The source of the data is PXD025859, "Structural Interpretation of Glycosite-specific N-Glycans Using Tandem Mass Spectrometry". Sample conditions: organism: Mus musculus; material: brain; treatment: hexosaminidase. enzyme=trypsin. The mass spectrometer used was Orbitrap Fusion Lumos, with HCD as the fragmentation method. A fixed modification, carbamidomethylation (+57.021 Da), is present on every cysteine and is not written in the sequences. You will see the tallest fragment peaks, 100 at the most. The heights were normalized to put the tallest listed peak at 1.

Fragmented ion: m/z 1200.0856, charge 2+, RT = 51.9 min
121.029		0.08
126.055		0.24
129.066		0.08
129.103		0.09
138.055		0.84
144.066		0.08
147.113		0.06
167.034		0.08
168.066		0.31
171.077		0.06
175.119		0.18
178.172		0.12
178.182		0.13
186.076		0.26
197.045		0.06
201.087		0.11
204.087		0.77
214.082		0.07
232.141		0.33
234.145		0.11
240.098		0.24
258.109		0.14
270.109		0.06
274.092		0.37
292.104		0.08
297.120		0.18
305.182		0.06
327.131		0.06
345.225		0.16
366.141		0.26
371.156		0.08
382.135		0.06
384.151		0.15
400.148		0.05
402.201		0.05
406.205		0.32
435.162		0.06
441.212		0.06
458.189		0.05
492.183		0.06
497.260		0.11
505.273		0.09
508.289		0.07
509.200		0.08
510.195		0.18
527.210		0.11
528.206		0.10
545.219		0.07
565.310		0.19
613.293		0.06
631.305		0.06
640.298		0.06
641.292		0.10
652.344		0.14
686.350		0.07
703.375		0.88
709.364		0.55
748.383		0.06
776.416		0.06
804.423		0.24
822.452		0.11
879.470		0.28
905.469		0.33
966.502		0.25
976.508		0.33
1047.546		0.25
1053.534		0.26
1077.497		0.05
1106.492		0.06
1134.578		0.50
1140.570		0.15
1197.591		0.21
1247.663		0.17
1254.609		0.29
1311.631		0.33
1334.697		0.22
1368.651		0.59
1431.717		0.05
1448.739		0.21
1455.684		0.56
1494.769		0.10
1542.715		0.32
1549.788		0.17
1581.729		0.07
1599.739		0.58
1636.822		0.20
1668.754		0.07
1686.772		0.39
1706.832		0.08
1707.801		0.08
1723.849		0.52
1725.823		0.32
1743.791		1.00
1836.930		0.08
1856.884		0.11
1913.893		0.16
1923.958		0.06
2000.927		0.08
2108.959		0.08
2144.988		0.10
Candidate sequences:
1) AESTSSISSTNSLSAATTPTVGSSR | 0.99
Modified residues: none; Formula: C95H163N29O43; Monoisotopic mass: 2398.1460 Da; Precursor error: +4.5 ppm; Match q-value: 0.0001; Neutral mass: 2398.157 Da; Order not shown by the fragments: A1-E2, S3-S5, P19-T20, G22-S24
Explained peaks:
mz,ion
175.119,y1
201.087,b2
270.109,b3-H2O
371.156,b4-H2O
402.201,internal NSLS
406.205,y4
458.189,b5-H2O
505.273,y5
545.219,b6-H2O
686.350,y7-NH3
703.375,y7
804.423,y8
905.469,y9
976.508,y10
1047.546,y11
1134.578,y12
1247.663,y13
1334.697,y14
1431.717,y15-NH3
1448.739,y15
1549.788,y16
1636.822,y17
1706.832,y18-NH3
1723.849,y18
1836.930,y19
1923.958,y20